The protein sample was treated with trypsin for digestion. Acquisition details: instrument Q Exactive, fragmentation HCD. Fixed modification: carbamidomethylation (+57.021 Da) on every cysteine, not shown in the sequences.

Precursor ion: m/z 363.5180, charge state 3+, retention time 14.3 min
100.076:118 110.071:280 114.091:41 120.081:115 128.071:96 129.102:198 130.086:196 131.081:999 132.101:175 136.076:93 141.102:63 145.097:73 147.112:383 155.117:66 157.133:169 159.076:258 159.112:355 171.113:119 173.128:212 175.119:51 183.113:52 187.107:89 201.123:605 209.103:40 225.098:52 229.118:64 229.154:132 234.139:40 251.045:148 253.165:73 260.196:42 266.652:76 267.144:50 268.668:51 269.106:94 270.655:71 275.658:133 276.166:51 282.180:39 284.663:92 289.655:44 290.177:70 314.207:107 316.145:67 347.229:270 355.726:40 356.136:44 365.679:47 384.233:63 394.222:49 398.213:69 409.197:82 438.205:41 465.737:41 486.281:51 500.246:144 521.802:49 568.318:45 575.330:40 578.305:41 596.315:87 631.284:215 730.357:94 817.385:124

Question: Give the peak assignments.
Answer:
a2 131.081
y1 147.112
imm H 110.071
b2 159.076
y5 631.284
y1-H2O 129.102
y1-NH3 130.086
y4 500.246
y7 817.385
y6 730.357
y7^2 409.197
y5^2 316.145
y6^2 365.679
int(MHS) 356.136
y8^2 465.737

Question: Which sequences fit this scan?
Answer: SALSVMHSEK
ID confidence: very high

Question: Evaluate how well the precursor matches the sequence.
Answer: Error -0.9 ppm vs. calculated m/z 363.5183.

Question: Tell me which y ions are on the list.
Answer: y1, y4, y5, y6, y7 and y8.

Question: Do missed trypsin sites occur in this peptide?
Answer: Count: 0.

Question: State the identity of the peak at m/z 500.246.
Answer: It is y4 at m/z 500.246: the last 4 residues (HSEK), charge 1+.